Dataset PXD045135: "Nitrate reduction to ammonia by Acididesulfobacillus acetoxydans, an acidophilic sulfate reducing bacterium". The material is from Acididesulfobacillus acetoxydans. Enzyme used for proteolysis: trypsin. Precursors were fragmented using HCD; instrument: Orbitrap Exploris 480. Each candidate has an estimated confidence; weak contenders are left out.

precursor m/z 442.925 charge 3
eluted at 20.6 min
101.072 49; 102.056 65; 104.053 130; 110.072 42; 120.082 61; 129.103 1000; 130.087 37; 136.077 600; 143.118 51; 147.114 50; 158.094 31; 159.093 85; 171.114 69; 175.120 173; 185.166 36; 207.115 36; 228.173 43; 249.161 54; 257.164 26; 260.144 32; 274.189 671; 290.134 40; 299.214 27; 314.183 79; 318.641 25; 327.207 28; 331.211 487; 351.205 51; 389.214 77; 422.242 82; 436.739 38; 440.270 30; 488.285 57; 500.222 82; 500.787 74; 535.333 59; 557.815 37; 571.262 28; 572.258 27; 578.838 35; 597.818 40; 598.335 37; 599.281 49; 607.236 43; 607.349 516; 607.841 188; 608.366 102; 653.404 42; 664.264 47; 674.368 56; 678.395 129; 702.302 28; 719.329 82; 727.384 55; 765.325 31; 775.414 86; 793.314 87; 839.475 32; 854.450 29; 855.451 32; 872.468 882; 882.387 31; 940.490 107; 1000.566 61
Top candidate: IGGVKPTWVDVR (0.99)
Modified residues: none
Monoisotopic mass: 1325.7456 Da
Cleavages seen: 10 of 11
Precursor neutral mass: 1325.753 Da
Peaks accounted for: a_2 at 143.118, y_1-NH3 at 158.094, imm(W) at 159.093, b_2 at 171.114, y_1 at 175.120, internal VK at 228.173, y_2-NH3 at 257.164, y_2 at 274.189, b_4 at 327.207, y_3 at 389.214, y_7^2 at 436.739, y_4 at 488.285, y_8^2 at 500.787, b_6-NH3 at 535.333, y_10^2 at 578.838, y_11-H2O^2 at 598.335, y_11^2 at 607.349, b_7 at 653.404, y_5 at 674.368, y_6 at 775.414, b_8 at 839.475, y_7-H2O at 854.450, y_7-NH3 at 855.451, y_7 at 872.468, y_8 at 1000.566
Looks chimeric with: MKEMQAYIGVR/3 at m/z 442.56, with b_2 at 260.144, y_3 at 331.211, y_6 at 678.395, b_6 at 719.329, b_7 at 882.387